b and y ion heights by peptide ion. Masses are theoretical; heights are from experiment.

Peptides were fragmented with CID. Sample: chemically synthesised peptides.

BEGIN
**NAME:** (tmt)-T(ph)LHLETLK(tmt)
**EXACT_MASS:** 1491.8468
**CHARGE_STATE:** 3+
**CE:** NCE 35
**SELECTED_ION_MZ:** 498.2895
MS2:
245.18 20 (y2++);
295.71 10 (y3++);
331.17 920 (b3++);
376.28 510 (y1);
387.71 360 (b4++);
411.18 120 (b1);
416.77 30 (y5++);
452.23 1000 (b5++);
485.30 90 (y6++);
489.36 350 (y2);
502.75 50 (b6++);
524.27 40 (b2);
541.84 170 (y7++);
559.30 60 (b7++);
590.41 810 (y3);
661.33 330 (b3);
719.45 480 (y4);
774.41 20 (b4);
832.53 160 (y5);
903.45 10 (b5)
END

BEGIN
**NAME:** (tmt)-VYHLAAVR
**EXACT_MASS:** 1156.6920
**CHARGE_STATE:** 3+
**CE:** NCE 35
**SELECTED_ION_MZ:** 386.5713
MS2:
175.12 60 (y1);
265.18 50 (y5++);
274.19 20 (y2);
315.18 780 (b3++);
329.24 30 (b1);
333.71 40 (y6++);
345.22 270 (y3);
371.73 330 (b4++);
407.24 120 (b5++);
415.24 10 (y7++);
416.26 1000 (y4);
442.76 80 (b6++);
492.30 440 (b2);
529.35 470 (y5);
629.36 430 (b3)
END

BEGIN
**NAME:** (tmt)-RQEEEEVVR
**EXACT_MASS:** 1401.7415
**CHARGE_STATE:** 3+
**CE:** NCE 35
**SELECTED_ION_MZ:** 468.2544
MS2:
175.12 360 (y1);
193.64 30 (b1++);
251.65 10 (y4++);
257.67 90 (b2++);
274.19 150 (y2);
316.17 10 (y5++);
322.19 230 (b3++);
373.26 430 (y3);
386.27 320 (b1);
445.22 150 (y7++);
451.23 420 (b5++);
502.30 490 (y4);
509.25 20 (y8++);
514.33 20 (b2);
515.75 980 (b6++);
565.29 1000 (b7++);
614.82 650 (b8++);
631.34 390 (y5);
643.37 20 (b3);
760.38 190 (y6);
772.42 10 (b4);
889.43 40 (y7);
901.46 10 (b5);
1017.48 10 (y8);
1030.50 40 (b6);
1129.57 70 (b7)
END

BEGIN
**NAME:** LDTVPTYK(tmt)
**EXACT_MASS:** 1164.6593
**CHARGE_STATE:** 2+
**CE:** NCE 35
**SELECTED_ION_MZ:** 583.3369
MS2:
229.12 10 (b2);
330.17 70 (b3);
369.22 180 (y4++);
376.28 60 (y1);
418.76 20 (y5++);
429.23 180 (b4);
469.28 10 (y6++);
526.29 10 (b5);
539.34 40 (y2);
640.39 20 (y3);
737.44 1000 (y4);
790.40 20 (b7);
836.51 20 (y5)
END

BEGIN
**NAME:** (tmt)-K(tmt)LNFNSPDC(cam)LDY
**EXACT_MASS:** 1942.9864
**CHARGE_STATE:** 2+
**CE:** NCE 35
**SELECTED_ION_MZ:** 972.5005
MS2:
570.22 10 (y4);
581.85 90 (b6++);
587.43 70 (b1);
630.38 10 (b7++);
687.89 540 (b8++);
700.51 50 (b2);
767.91 230 (b9++);
782.30 100 (y6);
814.56 70 (b3);
824.45 180 (b10++);
869.33 50 (y7);
881.96 1000 (b11++);
961.62 20 (b4);
1075.67 170 (b5);
1130.45 10 (y9);
1162.70 220 (b6);
1357.57 20 (y11);
1374.78 50 (b8)
END

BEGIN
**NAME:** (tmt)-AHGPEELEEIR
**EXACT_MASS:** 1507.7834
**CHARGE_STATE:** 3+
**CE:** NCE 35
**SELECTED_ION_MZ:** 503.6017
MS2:
175.12 70 (y1);
219.64 80 (b2++);
248.15 70 (b3++);
273.65 20 (y4++);
288.20 650 (y2);
296.67 50 (b4++);
301.21 100 (b1);
330.19 10 (y5++);
361.20 530 (b5++);
394.71 20 (y6++);
417.25 260 (y3);
425.72 920 (b6++);
438.27 700 (b2);
459.23 20 (y7++);
482.26 350 (b7++);
495.29 360 (b3);
507.76 20 (y8++);
536.27 280 (y9++);
546.29 840 (y4);
604.80 10 (y10++);
611.30 1000 (b9++);
659.37 440 (y5);
667.84 30 (b10++);
721.38 40 (b5);
788.41 340 (y6);
850.43 60 (b6);
917.46 110 (y7);
963.51 10 (b7);
1014.51 20 (y8);
1071.53 10 (y9)
END